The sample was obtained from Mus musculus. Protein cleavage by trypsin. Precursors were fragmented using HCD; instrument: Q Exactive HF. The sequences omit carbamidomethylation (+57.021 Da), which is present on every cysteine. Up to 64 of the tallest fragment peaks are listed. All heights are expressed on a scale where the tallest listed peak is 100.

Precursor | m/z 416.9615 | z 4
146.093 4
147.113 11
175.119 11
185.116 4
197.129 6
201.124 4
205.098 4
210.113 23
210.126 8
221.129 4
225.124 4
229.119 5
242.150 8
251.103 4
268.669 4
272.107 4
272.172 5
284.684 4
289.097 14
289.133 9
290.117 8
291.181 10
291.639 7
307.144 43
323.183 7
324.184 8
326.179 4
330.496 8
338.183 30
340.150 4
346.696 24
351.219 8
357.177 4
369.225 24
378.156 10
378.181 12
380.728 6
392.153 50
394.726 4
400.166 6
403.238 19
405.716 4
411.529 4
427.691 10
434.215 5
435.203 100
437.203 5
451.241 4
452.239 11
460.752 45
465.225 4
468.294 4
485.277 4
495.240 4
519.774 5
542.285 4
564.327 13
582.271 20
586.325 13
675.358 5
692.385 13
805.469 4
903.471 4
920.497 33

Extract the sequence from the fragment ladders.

The 4+ precursor ion, m/z 416.9615, has neutral mass 1663.817 Da.

y ladder (C-terminus first), start = water + proton (19.018):
y1 147.113: +128.095 = K
y2 307.144: +160.031 = C(+57.02)
y3 378.181: +71.037 = A
y4 435.203: +57.022 = G
y5 582.271: +147.068 = F
Between the last y ion and the whole peptide (MH+): 1082.55 = a gap that this step does not resolve

b ladder from the N-terminus, baseline proton = 1.007:
b(n) 323.183: +322.176 = a gap that this step does not resolve
b(n) 451.241: +128.058 = Q
b(n) 564.327: +113.086 = L/I
b(n) 692.385: +128.058 = Q
b(n) 805.469: +113.084 = L/I
b(n) 920.497: +115.028 = D

From b 920.497, y 582.271 and the neutral mass: 163.06 = Y

Result: [322.176]QLQLDYFGACK, incomplete where a mass is shown. L is written for L/I.

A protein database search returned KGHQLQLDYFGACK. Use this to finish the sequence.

322.176 = KGH (calculated 322.175)
Whole peptide: calculated 1663.814 Da, measured 1663.817.

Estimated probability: 99%
Assignments:
147.11 → y1
201.12 → internal-LD-CO
205.10 → internal-FG
229.12 → internal-LD
242.15 → internal-QL
289.10 → internal-GAC
289.13 → y2-H2O
290.12 → y2-NH3
291.64 → y5(2+)
307.14 → y2
323.18 → b3
338.18 → b6-NH3(2+)
346.70 → b6(2+)
357.18 → internal-QLD
378.18 → y3
394.73 → b7-NH3(2+)
403.24 → b7(2+)
434.22 → b4-NH3
435.20 → y4
451.24 → b4
452.24 → b8-NH3(2+)
460.75 → b8(2+)
542.29 → b9(2+)
564.33 → b5
582.27 → y5
675.36 → b6-NH3
692.39 → b6
805.47 → b7
903.47 → b8-NH3
920.50 → b8